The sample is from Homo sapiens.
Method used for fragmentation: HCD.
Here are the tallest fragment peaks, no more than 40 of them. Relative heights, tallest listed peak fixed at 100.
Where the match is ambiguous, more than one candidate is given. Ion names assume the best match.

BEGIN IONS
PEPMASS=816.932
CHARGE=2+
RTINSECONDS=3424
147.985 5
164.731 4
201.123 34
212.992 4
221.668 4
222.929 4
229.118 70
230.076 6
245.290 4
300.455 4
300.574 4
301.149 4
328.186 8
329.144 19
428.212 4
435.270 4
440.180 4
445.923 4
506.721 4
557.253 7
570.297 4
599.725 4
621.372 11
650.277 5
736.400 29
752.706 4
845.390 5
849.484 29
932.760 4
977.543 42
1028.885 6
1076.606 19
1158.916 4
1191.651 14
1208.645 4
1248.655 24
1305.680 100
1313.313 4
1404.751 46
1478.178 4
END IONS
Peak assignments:
* 435.270 = y3 +RIF
* 621.372 = y5 +SV
* 736.400 = y6 +D
* 849.484 = y7 +L
* 977.543 = y8 +Q
* 1076.606 = y9 +V
* 1248.655 = y11 +GD
* 1305.680 = y12 +G
* 1404.751 = y13 +V
* 229.118 = b2 +VE
* 328.186 = b3 +V
* 557.253 = b6 +GGD
* 201.123 = a2
* 230.076 = internal GGD
* 329.144 = internal VGGD
Matches: {"VEVGGDVQLDSVRIF": "almost certain, 99%"}
Modifications: none
Elemental formula: C72H117N19O24
Taxon: Homo sapiens
Precursor neutral mass: 1631.849 Da